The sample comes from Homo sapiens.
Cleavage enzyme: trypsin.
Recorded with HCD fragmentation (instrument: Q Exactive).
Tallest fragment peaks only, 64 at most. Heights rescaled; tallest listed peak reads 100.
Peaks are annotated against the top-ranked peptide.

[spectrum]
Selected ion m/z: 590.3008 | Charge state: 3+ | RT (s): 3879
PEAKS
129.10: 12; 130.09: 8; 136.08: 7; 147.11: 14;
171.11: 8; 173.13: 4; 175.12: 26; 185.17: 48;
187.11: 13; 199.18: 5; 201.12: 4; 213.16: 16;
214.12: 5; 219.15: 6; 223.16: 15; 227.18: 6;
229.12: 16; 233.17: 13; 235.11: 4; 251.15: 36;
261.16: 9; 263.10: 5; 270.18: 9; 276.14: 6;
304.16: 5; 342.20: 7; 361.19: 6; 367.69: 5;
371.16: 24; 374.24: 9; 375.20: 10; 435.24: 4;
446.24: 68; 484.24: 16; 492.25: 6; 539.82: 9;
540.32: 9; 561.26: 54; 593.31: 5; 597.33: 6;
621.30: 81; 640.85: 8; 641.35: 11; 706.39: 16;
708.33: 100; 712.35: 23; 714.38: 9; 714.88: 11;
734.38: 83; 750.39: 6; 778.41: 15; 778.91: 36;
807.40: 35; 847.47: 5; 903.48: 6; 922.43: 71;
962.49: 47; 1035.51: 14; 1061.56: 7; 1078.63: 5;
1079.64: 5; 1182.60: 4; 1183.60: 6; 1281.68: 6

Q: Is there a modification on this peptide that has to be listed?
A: Modifications to report: none.

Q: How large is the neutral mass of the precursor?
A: From (m/z − 1.00728) × 3 we get 1767.881 Da.

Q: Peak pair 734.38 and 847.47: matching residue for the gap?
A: The spacing comes out at 113.09. That corresponds to leucine or isoleucine (L/I), residue mass 113.08.

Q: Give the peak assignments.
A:
175.12 → y1
304.16 → y2
375.20 → y3
446.24 → y4
561.26 → y5
708.33 → y6
807.40 → y7
922.43 → y8
1035.51 → y9
251.15 → b2
435.24 → b4
492.25 → b5
621.30 → b6
734.38 → b7
367.69 → b7 2+
847.47 → b8
962.49 → b9
1061.56 → b10
223.16 → a2
593.31 → a6
706.39 → a7
199.18 → int IL-CO
201.12 → int LD-CO
227.18 → int IL
229.12 → int LD
235.11 → int FD-CO
263.10 → int FD
342.20 → int ILD
371.16 → int PSGE
484.24 → int PSGEI
597.33 → int PSGEIL

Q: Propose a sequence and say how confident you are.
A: HLPSGEILDVFDAAER [99%]

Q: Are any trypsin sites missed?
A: Missed cleavages: none.

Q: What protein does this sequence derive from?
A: Cytoplasmic aconitate hydratase (ACO1, P21399), residues 743 to 758.